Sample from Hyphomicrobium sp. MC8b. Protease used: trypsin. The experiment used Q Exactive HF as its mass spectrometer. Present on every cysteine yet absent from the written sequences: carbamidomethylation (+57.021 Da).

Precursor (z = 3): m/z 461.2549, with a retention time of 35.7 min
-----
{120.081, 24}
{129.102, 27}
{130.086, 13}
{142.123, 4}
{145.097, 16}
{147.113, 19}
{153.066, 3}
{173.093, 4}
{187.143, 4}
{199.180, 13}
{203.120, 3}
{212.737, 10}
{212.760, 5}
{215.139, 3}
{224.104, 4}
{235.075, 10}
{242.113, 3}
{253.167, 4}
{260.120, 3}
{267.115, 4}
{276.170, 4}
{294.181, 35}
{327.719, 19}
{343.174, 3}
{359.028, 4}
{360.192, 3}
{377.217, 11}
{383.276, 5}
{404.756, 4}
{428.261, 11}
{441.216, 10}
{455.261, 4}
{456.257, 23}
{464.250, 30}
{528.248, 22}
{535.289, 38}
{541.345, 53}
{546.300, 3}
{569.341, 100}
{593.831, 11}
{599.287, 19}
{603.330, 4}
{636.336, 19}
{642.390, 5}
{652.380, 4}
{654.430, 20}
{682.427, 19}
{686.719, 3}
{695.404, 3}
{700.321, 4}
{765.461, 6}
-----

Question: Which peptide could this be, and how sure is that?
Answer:
  IIRGELTASM[Oxidation]FK (99%)

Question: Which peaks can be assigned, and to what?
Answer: 147.11 y1 +K | 294.18 y2 +F | 441.22 y3 +M[Oxidation] | 528.25 y4 +S | 599.29 y5 +A | 383.28 b3 +IIR | 569.34 b5 +GE | 682.43 b6 +L | 129.10 y1-H2O | 130.09 y1-NH3 | 377.22 y3-CH4SO | 464.25 y4-CH4SO | 535.29 y5-CH4SO | 636.34 y6-CH4SO | 276.17 b5-H2O 2+ | 765.46 b7-H2O | 199.18 a2 | 541.35 a5 | 654.43 a6 | 145.10 int TA-CO | 173.09 int TA | 187.14 int LT-CO | 215.14 int LT | 235.08 int SM[Oxidation] | 343.17 int RGE | 456.26 int IRGE | 120.08 Imm-F

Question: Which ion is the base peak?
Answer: At m/z 569.341 the ion is b5, which denotes the first 5 residues (IIRGE), charge 1+.

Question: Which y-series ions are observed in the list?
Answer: y1, y2, y3, y4 and y5.

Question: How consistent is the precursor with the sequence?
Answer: Calculated m/z: 461.2551; error: -0.5 ppm.

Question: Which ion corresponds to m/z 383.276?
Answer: m/z 383.276 corresponds to b3, i.e. the first 3 residues (IIR), charge 1+.